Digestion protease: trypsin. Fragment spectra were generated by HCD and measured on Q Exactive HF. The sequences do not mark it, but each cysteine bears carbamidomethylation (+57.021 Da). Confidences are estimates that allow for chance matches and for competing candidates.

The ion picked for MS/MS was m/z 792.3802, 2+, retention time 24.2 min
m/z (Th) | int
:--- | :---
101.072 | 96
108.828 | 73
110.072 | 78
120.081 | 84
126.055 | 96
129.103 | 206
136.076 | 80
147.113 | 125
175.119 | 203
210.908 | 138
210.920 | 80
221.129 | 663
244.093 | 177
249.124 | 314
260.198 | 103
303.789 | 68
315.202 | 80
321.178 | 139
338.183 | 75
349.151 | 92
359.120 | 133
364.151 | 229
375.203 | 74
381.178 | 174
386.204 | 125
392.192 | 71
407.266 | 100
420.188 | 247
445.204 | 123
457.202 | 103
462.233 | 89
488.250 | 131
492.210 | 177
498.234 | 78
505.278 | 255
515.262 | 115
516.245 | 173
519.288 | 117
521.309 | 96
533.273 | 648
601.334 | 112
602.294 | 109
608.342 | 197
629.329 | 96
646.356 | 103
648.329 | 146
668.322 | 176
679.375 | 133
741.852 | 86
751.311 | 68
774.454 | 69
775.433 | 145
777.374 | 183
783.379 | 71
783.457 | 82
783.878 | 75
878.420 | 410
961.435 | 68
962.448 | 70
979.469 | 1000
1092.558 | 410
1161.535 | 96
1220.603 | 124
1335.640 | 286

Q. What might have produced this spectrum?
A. TFDQLTTEESKER
Confidence: 99%

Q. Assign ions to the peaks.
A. 101.072 (imm Q) | 120.081 (imm F) | 175.119 (y1) | 221.129 (a2) | 244.093 (int(DQ)) | 249.124 (b2) | 364.151 (b3) | 492.210 (b4) | 519.288 (y4) | 602.294 (y10-NH3^2) | 648.329 (y5) | 668.322 (y11^2) | 741.852 (y12^2) | 777.374 (y6) | 783.379 (precursor-H2O^2) | 783.878 (precursor-H2O^2 iso1) | 878.420 (y7) | 962.448 (y8-NH3) | 979.469 (y8) | 1092.558 (y9) | 1220.603 (y10) | 1335.640 (y11)

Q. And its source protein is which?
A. Reticulocalbin-3 (LOC116296008, A0A6P8HWS6, Actinia tenebrosa), residues 63 to 75.